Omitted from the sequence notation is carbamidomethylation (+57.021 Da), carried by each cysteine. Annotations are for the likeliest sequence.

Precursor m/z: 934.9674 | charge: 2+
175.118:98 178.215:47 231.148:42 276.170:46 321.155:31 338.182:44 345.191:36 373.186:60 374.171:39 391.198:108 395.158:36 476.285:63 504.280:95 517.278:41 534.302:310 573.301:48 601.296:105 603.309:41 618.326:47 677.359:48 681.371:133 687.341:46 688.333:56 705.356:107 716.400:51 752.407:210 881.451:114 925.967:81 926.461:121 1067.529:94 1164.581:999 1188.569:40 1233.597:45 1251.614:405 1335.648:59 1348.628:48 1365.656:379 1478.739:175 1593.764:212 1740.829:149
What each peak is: 175.12 (y1), 276.17 (b2), 321.16 (y2-NH3), 338.18 (y2), 373.19 (b3-H2O), 374.17 (b3-NH3), 391.20 (b3), 476.29 (a4), 504.28 (b4), 517.28 (y4-NH3), 534.30 (y4), 601.30 (b5-NH3), 618.33 (b5), 677.36 (a6), 681.37 (y5), 687.34 (b6-H2O), 688.33 (b6-NH3), 705.36 (b6), 752.41 (y6), 881.45 (y7), 925.97 (precursor-H2O^2), 926.46 (precursor-NH3^2), 1067.53 (y8), 1164.58 (y9), 1188.57 (b10), 1233.60 (y10-H2O), 1251.61 (y10), 1348.63 (y11-NH3), 1365.66 (y11), 1478.74 (y12), 1593.76 (y13), 1740.83 (y14)
Interpretation: KFDLNSPWEAFPVYR (confidence 0.99)
Modifications: none | Elemental formula: C90H125N21O23 | Monoisotopic mass: 1867.9257 Da | Error: -2.9 ppm | Share of listed intensity explained: 93% | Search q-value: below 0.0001 | Protein: NADH dehydrogenase [ubiquinone] iron-sulfur protein 3, mitochondrial (NDUFS3, O75489) | Precursor neutral mass: 1867.920 Da

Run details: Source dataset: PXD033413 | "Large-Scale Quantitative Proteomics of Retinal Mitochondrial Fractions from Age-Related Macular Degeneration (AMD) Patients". Sample source (organism): Homo sapiens. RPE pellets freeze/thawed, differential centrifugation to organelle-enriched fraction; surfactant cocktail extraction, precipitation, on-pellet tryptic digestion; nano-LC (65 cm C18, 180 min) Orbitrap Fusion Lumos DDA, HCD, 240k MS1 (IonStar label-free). Proteolysis: trypsin. Acquisition was done on Orbitrap Fusion Lumos.